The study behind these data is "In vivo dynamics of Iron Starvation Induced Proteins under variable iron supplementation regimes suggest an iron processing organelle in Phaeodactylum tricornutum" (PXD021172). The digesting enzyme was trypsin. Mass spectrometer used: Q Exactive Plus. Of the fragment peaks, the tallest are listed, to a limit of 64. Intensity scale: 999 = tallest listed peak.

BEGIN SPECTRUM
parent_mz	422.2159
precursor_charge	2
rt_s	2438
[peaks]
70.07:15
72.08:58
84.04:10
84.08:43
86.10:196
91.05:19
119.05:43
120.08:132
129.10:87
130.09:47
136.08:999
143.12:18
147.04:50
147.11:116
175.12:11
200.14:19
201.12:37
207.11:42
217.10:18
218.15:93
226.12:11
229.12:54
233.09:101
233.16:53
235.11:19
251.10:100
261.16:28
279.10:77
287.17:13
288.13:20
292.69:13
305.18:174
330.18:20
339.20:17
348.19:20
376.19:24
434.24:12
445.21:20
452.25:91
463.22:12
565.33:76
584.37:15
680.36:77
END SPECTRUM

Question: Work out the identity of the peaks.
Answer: 147.11 -> y1; 218.15 -> y2; 305.18 -> y3; 452.25 -> y4; 565.33 -> y5; 680.36 -> y6; 279.10 -> b2; 129.10 -> y1-18; 130.09 -> y1-17; 200.14 -> y2-18; 201.12 -> y2-17; 287.17 -> y3-18; 434.24 -> y4-18; 251.10 -> a2; 207.11 -> FS-28 internal; 217.10 -> FS-18 internal; 229.12 -> DL internal; 233.16 -> LF-28 internal; 235.11 -> FS internal; 261.16 -> LF internal; 330.18 -> LFS-18 internal; 348.19 -> LFS internal; 376.19 -> DLF internal; 463.22 -> DLFS internal; 84.08 -> imm. K-17; 86.10 -> imm. L/I; 120.08 -> imm. F; 136.08 -> imm. Y

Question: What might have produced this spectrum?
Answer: YDLFSAK - very high, 99%

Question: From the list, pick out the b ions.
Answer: b2.

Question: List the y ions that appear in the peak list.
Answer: y1, y2, y3, y4, y5 and y6.

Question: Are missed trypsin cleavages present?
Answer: No missed sites.